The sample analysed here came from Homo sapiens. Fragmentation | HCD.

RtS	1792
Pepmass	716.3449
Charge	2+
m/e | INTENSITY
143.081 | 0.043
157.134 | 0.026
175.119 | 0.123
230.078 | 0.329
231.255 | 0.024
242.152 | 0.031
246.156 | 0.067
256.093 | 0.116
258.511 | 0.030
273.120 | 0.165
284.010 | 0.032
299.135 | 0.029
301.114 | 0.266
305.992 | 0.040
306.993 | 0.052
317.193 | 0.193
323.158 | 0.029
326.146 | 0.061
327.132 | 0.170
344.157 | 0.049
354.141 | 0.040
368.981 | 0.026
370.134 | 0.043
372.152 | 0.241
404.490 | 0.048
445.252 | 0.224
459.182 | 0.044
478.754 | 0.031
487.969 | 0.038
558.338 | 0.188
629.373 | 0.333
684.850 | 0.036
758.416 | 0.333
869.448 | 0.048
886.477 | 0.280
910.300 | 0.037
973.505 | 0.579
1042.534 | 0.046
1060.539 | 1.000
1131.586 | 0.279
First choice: GGDAASSQEALQAAR [99%]
Modified residues: none; Calculated mass: 1430.6750 Da; Precursor error: +0.2 ppm; Backbone bonds with an ion: 12 of 14; Source protein: Trafficking protein particle complex subunit 11 (TRAPPC11, Q7Z392); Position in protein: 707-721; Taxon: Homo sapiens; Precursor neutral mass: 1430.675 Da
Interpreted peaks: y1+ (175.12) | y2+ (246.16) | y3+ (317.19) | y4+ (445.25) | y5+ (558.34) | y6+ (629.37) | y7+ (758.42) | y8+ (886.48) | y9+ (973.51) | y10+ (1060.54) | y11+ (1131.59) | b3+ (230.08) | b4+ (301.11) | b5+ (372.15) | b6+ (459.18) | y8-NH3+ (869.45) | y10-H2O+ (1042.53) | b5-H2O+ (354.14) | a4+ (273.12) | a5+ (344.16) | internal AA (143.08) | internal LQ (242.15)